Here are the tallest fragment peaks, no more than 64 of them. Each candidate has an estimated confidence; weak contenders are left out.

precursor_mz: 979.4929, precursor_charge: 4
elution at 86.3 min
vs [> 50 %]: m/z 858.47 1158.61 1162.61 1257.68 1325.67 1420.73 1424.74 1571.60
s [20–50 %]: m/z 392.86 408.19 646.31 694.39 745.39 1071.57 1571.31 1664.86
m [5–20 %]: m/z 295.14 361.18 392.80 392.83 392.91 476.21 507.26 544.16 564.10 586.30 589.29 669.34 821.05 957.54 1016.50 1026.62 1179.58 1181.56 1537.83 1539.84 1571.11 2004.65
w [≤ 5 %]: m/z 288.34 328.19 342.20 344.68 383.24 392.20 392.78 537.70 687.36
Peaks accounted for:
- y3 +HVK, 383.24
- y6 +PVD, 694.39
- y10, 1162.61
- y11 +Y, 1325.67
- y12 +V, 1424.74
- y13 +I, 1537.83
- y27 2+, 1571.31
- b5, 586.30
- b6 +T, 687.36
- b6-H2O, 669.34
- internal LVD, 328.19
- internal DLI, 342.20
Peptide: IQC(cam)LATSYNDGVTYYSTLVDLIVYPEEIPVDHVK (confidence 90%)
Modifications: carbamidomethylation on C3
Precursor mass error: +2.3 ppm
Explained intensity: 33%
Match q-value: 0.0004
Likely interfering peptide: FFPFYVSNVLVGLDEGR [z=2] - b2 295.14, y3 361.18, b3 392.20, y4 476.21, y5 589.29, y6 646.31, y7 745.39, y8 858.47, y9 957.54, y10 1071.57, y11 1158.61, y12 1257.68, y15 1664.86

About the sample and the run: The sample was taken from Schistosoma mansoni. Experimental condition: material: esophageal fragment; time: adult, 45 days after mouse infection. Digestion protease: trypsin.